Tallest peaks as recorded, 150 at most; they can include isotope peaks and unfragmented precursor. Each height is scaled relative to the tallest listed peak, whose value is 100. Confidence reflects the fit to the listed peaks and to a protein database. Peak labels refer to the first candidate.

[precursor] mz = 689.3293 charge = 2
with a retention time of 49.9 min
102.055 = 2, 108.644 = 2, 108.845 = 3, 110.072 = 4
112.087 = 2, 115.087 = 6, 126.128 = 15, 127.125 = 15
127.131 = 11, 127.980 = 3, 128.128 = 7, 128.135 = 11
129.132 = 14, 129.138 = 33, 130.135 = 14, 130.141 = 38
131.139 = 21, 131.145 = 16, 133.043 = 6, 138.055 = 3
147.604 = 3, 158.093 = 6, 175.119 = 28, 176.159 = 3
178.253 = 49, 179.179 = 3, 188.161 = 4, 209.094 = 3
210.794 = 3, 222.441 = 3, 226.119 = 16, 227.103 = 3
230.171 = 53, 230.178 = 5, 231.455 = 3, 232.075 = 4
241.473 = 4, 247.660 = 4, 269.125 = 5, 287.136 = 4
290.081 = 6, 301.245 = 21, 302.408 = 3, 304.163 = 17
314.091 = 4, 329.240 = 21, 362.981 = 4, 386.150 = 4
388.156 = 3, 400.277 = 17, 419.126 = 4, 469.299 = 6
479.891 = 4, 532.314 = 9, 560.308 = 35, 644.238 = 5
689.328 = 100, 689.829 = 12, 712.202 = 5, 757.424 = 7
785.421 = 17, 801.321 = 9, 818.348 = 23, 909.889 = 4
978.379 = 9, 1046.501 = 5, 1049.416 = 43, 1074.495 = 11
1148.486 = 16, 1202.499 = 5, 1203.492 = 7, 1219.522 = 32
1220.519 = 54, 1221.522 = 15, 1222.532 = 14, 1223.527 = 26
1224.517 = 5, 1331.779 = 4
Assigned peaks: {"175.119": "y1 +R", "304.163": "y2 +E", "818.348": "y6", "978.379": "y7 +C(cam)", "1049.416": "y8 +A", "329.240": "b1 +(tmt)-V", "400.277": "b2 +A", "560.308": "b3 +C(cam)", "785.421": "b5 +PQ", "1074.495": "b7 +C(cam)E", "158.093": "y1-NH3", "287.136": "y2-NH3", "801.321": "y6-NH3", "301.245": "a1", "532.314": "a3", "757.424": "a5", "1046.501": "a7", "689.328": "prec++", "386.150": "int C(cam)PQ", "419.126": "int C(cam)EE", "644.238": "int PQC(cam)EE", "102.055": "imm. E", "112.087": "imm. R-NH3", "133.043": "imm. C(cam)", "230.171": "tag ion", "126.128": "reporter ion", "127.125": "reporter ion", "127.131": "reporter ion", "128.128": "reporter ion", "128.135": "reporter ion", "129.132": "reporter ion", "129.138": "reporter ion", "130.135": "reporter ion", "130.141": "reporter ion", "131.139": "reporter ion", "131.145": "reporter ion", "689.829": "prec++ isotope"}
Best candidate: (tmt)-VAC(cam)PQC(cam)EER (99%)
Mods: a TMT 6/10/11-plex tag on the N-terminus, carbamidomethylation on C3 and carbamidomethylation on C6; Molecular formula: C52[13C]4H93N16[15N]O19S2; Intensity explained: 65%; Backbone bonds with an ion: 6 of 8; Protein: Iron-sulfur cluster carrier protein (Dhaf_3049, B8G011); Location: 210-218; Organism: Desulfitobacterium hafniense; Observed mass: 1376.644 Da; Residues whose order the peaks leave open: P4-Q5, C6-E7

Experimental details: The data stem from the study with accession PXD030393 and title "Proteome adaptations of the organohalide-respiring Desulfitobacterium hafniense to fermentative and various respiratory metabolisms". Species: Desulfitobacterium hafniense DCB-2. Conditions of this sample: strain: DCB-2; material: cells; extract: OFF-Gel peptide fraction; fraction: 01. enzyme=trypsin. The instrument was Orbitrap Fusion Lumos, and the fragmentation method was HCD.